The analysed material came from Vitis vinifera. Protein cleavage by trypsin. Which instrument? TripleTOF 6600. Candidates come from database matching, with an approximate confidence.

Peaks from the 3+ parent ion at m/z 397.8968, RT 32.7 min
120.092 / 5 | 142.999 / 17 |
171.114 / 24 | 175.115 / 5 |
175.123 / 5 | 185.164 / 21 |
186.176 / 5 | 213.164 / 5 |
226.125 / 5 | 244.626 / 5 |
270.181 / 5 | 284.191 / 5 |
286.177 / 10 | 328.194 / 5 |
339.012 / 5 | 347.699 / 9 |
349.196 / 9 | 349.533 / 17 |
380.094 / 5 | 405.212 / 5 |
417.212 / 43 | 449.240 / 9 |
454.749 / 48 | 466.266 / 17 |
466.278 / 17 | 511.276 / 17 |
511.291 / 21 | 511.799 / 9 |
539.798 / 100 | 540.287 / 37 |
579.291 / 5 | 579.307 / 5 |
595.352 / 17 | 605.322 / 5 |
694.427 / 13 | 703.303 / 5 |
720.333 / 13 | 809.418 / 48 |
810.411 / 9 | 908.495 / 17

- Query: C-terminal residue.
  Arginine [R].

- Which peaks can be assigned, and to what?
  171.114  b2+
175.115  y1+
185.164  LV-CO internal
213.164  LV internal
270.181  GLV internal
284.191  b3+
347.699  y5++
405.212  y6++
454.749  y7++
466.278  y3+
511.291  y8++
511.799  y8++ 13C
539.798  y9++
809.418  y6+
810.411  y6+ 13C
908.495  y7+

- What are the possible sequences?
  LGLVDVEYKR
Confidence in the match: secure

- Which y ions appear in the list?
  y1, y3, y5, y6, y7, y8 and y9.

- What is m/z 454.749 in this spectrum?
  The ion y7++ gives the peak at m/z 454.749; it corresponds to the last 7 residues (VDVEYKR), charge 2+.

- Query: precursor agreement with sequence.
  Expected m/z 397.8959; deviation +2.2 ppm.

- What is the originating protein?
  Expansin-like A2 (VitviT2T_003211, A0ABY9BMM9), residues 125 to 134; it is shared, with other genes numbering 1.